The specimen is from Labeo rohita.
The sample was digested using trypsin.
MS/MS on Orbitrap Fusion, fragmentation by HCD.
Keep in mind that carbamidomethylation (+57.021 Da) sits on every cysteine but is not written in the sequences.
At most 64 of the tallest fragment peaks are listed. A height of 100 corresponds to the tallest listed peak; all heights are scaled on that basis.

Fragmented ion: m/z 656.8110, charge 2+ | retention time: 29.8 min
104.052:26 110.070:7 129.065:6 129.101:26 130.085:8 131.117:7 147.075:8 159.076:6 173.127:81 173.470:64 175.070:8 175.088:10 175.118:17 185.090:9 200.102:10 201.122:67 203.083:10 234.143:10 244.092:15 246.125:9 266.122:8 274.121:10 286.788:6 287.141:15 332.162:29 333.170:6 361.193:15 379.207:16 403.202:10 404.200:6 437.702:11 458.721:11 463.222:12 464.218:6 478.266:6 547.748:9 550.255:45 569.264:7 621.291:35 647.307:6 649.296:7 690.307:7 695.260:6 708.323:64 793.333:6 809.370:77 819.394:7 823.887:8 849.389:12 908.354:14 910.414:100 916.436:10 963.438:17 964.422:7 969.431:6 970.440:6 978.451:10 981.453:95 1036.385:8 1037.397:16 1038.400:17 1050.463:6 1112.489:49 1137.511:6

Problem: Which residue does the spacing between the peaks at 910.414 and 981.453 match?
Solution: Gap: 71.039 | Match: alanine (A) | Residue mass: 71.037

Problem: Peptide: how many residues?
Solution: A total of 13 residues.

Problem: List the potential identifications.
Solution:
1) SLMATTSASSSNR, probability 99%

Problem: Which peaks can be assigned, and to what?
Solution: immonium M at 104.05, internal SS-CO at 147.08, internal SA at 159.08, a2 at 173.13, internal SS at 175.07, internal MA-CO at 175.09, y1 at 175.12, b2 at 201.12, internal MA at 203.08, b3 at 332.16, b4 at 403.20, y4 at 463.22, y11-H2O++ at 547.75, y5 at 550.26, y6 at 621.29, y7-H2O at 690.31, y7 at 708.32, y8 at 809.37, y9 at 910.41, y10-H2O at 963.44, y10-NH3 at 964.42, y10 at 981.45, y11 at 1112.49

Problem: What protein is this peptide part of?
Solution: Coronin (ROHU_034927, A0A498L9M7), residues 681 to 693; number of other genes with the same peptide: 2.

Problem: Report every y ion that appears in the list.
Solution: y1, y4, y5, y6, y7, y8, y9, y10 and y11.

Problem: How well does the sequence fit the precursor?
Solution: The expected m/z is 656.8117, making the error -1.1 ppm.